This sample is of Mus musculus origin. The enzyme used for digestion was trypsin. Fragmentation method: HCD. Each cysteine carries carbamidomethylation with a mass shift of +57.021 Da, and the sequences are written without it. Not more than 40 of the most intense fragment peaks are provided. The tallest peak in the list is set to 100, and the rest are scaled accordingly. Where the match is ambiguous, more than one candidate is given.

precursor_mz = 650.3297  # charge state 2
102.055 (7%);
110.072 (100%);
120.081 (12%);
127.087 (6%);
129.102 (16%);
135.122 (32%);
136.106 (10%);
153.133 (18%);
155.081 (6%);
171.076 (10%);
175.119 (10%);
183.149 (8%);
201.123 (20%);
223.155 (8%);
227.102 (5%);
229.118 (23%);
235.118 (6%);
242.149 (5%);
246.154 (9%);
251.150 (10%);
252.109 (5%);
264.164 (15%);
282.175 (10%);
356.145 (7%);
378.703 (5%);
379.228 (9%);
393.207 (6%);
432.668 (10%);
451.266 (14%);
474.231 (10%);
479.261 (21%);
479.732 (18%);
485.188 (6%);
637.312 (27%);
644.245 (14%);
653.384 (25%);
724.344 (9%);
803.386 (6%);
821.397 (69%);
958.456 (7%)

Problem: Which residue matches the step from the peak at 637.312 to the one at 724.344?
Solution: The spacing of 87.032 matches serine (S), whose residue mass is 87.032.

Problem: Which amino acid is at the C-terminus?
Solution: It is lysine (K).

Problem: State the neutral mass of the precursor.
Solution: 1298.645 Da, where the mass equals 2 times (m/z − 1.00728).

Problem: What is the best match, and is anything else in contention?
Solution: DLLHPSPEEEK[Label:13C(6)] (99%)

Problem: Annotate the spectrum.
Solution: 102.06 E immonium, 110.07 H immonium, 135.12 y1-H2O, 136.11 y1-NH3, 153.13 y1, 201.12 a2, 223.16 int LH-CO, 227.10 int PE, 229.12 b2, 235.12 int HP, 251.15 int LH, 264.16 y2-H2O, 282.18 y2, 356.15 int PEE, 393.21 y3-H2O, 451.27 a4, 479.26 b4, 479.73 y8++, 485.19 int PEEE, 637.31 y5, 724.34 y6, 803.39 y7-H2O, 821.40 y7, 958.46 y8

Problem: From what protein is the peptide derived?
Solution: Small ribosomal subunit protein eS27 (Rps27, Q6ZWU9), residues 6 to 16.

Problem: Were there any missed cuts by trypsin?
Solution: It has none.

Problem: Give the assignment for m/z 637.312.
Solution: Ion: y5. m/z: 637.312. Corresponds to the last 5 residues (PEEEK), charge 1+.

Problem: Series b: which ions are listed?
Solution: b2 and b4.